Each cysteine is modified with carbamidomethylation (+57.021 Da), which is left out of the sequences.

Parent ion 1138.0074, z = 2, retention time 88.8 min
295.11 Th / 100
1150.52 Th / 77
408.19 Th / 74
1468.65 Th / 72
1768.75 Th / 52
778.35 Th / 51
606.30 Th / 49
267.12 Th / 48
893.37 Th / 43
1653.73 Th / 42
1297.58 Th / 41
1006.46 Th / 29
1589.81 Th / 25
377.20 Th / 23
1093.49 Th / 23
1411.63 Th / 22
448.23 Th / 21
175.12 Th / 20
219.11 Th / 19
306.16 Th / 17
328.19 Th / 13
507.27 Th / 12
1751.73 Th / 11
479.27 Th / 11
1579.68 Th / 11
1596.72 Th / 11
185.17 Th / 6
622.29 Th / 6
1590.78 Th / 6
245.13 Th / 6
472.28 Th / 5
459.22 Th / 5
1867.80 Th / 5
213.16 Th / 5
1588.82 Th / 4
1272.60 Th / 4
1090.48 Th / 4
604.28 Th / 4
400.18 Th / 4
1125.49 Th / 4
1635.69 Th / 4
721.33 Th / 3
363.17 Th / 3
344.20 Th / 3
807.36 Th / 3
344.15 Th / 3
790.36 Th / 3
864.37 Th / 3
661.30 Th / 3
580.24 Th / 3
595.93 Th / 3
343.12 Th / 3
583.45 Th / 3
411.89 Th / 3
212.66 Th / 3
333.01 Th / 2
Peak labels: 175.12 = y1 +R, 306.16 = y2 +M, 377.20 = y3 +A, 448.23 = y4 +A, 606.30 = y6 +SA, 721.33 = y7 +D, 778.35 = y8 +G, 893.37 = y9 +D, 1006.46 = y10 +I, 1093.49 = y11 +S, 1150.52 = y12 +G, 1297.58 = y13 +F, 1411.63 = y14 +N, 1468.65 = y15 +G, 1596.72 = y16 +Q, 1653.73 = y17 +G, 1768.75 = y18 +D, 295.11 = b2 +YM, 408.19 = b3 +L, 507.27 = b4 +V, 622.29 = b5 +D, 1579.68 = y16-NH3, 1751.73 = y18-NH3, 604.28 = b5-H2O, 661.30 = b6-H2O, 267.12 = a2, 479.27 = a4, 185.17 = int(LV-CO), 213.16 = int(LV), 245.13 = int(ML), 328.19 = int(LVD), 344.20 = int(MLV), 400.18 = int(VDGQ)
Best candidate: YMLVDGQGNFGSIDGDSAAAMR
Confidence in the match: 0.99
Modifications: none; Calculated mass: 2274.0045 Da; Precursor error: -1.9 ppm; Share of listed intensity explained: 88%; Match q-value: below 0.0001

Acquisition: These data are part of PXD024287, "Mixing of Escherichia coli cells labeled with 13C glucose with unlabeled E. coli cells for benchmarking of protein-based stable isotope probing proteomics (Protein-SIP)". The sample was obtained from Escherichia coli. Experimental condition: strain: K-12; material: cell pellet; medium: M9 minimal medium with glucose. Digestion of the proteins employed trypsin. Precursors were fragmented using HCD; instrument: Q Exactive Plus.